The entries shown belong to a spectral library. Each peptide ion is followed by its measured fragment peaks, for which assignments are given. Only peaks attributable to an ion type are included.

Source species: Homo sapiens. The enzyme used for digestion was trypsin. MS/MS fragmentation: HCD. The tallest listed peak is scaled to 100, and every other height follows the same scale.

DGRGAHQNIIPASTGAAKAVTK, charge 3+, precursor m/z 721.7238
110.071 / 5 imm(H)
129.102 / 10 y1-H2O
130.087 / 2 y1-NH3
141.102 / 6 int(PA-CO)
147.113 / 3 y1
169.097 / 8 int(PA)
248.161 / 6 y2
256.129 / 2 int(PAS)
361.670 / 21 b7++
418.264 / 3 y4
418.691 / 100 b8++
466.229 / 2 b9-H2O++
466.721 / 6 b9-NH3++
467.274 / 6 y10++
475.234 / 82 b9++
523.259 / 2 b10-NH3++
531.776 / 17 b10++
542.310 / 2 y12-H2O++
551.316 / 30 y12++
594.271 / 14 b6
617.395 / 3 y6
745.454 / 8 y8
846.505 / 5 y9
933.536 / 10 y10
949.454 / 9 b9
1034.554 / 10 a10
1062.542 / 19 b10
1101.627 / 90 y12
1214.697 / 6 y13
Confidence: 99%

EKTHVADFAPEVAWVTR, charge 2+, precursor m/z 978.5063
110.072 / 33 imm(H)
112.087 / 5 imm(R-NH3)
120.081 / 5 imm(F)
159.092 / 5 imm(W)
175.119 / 37 y1
209.140 / 20 int(HV-CO)
227.102 / 5 int(PE)
237.135 / 23 int(HV)
239.114 / 40 int(TH)
240.134 / 6 b2-H2O
338.181 / 28 int(THV)
341.183 / 5 b3-H2O
375.234 / 4 y3
423.199 / 5 int(HVAD)
466.275 / 4 int(KTHV)
468.254 / 16 a4
478.241 / 15 b4-H2O
496.253 / 21 b4
561.317 / 5 y4
567.328 / 20 a5
577.311 / 22 b5-H2O
595.321 / 23 b5
632.349 / 5 y5
648.354 / 4 b6-H2O
731.423 / 6 y6
763.380 / 4 b7-H2O
781.380 / 10 b7
799.411 / 4 y14++
928.446 / 6 b8
957.517 / 59 y8
969.497 / 6 prec-H2O++
969.990 / 15 prec-NH3++
999.487 / 13 b9
1028.553 / 36 y9
1175.625 / 43 y10
1290.646 / 33 y11
1361.690 / 100 y12
1460.756 / 32 y13
Confidence: 99%

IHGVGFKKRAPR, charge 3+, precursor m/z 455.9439
110.071 / 31 imm(H)
112.087 / 2 imm(R-NH3)
120.080 / 3 imm(F)
157.107 / 2 y1-H2O
175.118 / 4 y1
195.087 / 5 int(HG)
223.155 / 8 a2
251.149 / 20 b2
272.170 / 1 y2
308.170 / 3 b3
343.208 / 2 y3
418.249 / 73 y11+++
451.784 / 2 y7++
471.785 / 2 y8-NH3++
480.297 / 9 y8++
521.316 / 2 y9-NH3++
529.830 / 8 y9++
549.829 / 10 y10-NH3++
558.341 / 100 y10++
618.359 / 2 y11-NH3++
626.870 / 8 y11++
942.559 / 2 y8-NH3
Confidence: 99%